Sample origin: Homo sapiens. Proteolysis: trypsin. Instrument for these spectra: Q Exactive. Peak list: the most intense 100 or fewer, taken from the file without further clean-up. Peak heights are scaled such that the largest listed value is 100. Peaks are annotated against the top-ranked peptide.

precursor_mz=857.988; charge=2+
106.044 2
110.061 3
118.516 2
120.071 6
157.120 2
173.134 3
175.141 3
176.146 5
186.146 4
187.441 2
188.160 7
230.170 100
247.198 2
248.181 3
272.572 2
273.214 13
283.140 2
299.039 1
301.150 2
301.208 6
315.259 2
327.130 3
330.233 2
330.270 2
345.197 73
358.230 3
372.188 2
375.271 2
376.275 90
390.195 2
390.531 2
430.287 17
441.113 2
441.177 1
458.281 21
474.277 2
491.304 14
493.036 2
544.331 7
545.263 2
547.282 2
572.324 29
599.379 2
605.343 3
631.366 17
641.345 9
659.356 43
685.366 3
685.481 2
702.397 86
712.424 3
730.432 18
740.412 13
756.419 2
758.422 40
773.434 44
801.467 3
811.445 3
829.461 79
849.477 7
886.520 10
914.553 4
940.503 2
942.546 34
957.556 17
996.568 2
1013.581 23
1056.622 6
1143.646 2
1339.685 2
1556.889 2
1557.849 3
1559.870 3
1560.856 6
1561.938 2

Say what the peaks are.
whole tag 230.17
y1 376.28
y4 702.40
b6 829.46
b1 345.20
y5 773.43
b4 659.36
b5 758.42
b7 942.55
b3 572.32
b8 1013.58
b2 458.28
a5 730.43
a2 430.29
y7 957.56
y2 491.30
b5-H2O 740.41
y6 886.52
b4-H2O 641.35
a3 544.33
parent-NH3++ 849.48
y8 1056.62
a7 914.55
y4-NH3 685.37
internal PND 327.13
y3 605.34
a6 801.47
b6-H2O 811.45
internal NSV 301.15
y9 1143.65
y2-NH3 474.28
internal NSVA 372.19
internal APN 283.14

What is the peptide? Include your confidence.
[TMT6plex]-DINSVAIAPNDK[TMT6plex] 0.99

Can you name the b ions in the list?
b1, b2, b3, b4, b5, b6, b7 and b8.